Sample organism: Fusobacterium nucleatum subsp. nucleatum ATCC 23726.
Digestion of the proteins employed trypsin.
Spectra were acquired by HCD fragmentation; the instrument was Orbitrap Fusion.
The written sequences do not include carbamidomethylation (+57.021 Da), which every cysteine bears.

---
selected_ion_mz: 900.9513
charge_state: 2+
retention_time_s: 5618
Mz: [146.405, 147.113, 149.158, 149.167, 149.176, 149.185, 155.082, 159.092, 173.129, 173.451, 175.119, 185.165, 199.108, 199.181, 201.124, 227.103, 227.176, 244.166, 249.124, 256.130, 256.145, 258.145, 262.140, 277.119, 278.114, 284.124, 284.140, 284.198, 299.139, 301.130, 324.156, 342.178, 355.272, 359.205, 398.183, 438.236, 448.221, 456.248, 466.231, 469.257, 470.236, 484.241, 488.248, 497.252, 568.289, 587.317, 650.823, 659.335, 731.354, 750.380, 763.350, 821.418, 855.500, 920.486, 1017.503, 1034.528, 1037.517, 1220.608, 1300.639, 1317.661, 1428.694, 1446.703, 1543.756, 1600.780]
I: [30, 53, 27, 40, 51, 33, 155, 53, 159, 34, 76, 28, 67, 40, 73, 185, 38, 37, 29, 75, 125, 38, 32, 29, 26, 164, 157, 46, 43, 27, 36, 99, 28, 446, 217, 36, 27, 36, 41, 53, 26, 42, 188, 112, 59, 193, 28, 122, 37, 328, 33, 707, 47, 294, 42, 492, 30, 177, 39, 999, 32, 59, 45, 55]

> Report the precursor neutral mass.
Computed: 1799.888 Da. Method: (m/z − 1.00728) × 2.

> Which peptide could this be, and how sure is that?
SLGPEPWNVAYVEPSR
Match confidence: almost certain, 99%
Other possibilities: n/a

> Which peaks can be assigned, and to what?
1317.661: y11+ | 821.418: y7+ | 1034.528: y9+ | 359.205: y3+ | 750.380: y6+ | 920.486: y8+ | 398.183: internal PWN | 587.317: y5+ | 488.248: y4+ | 227.103: internal PE | 1220.608: y10+ | 284.124: internal GPE | 173.129: a2+ | 284.140: internal PW | 155.082: internal GP | 256.145: internal PW-CO | 659.335: y11++ | 497.252: internal PWNV | 342.178: y3-NH3+ | 175.119: y1+ | 201.124: b2+ | 199.108: internal PE-CO | 1446.703: y12+ | 568.289: internal PWNVA | 1600.780: y14+ | 159.092: imm W | 1543.756: y13+ | 484.241: b5+ | 1017.503: y9-NH3+ | 466.231: b5-H2O+ | 1300.639: y11-NH3+ | 258.145: b3+ | 731.354: internal PWNVAY | 456.248: a5+ | 324.156: internal PEP | 1428.694: y12-H2O+ | 650.823: y11-NH3++ | 301.130: internal WN | 448.221: internal NVAY | 470.236: y4-H2O+

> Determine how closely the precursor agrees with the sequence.
The expected m/z is 900.9494, making the error +2.1 ppm.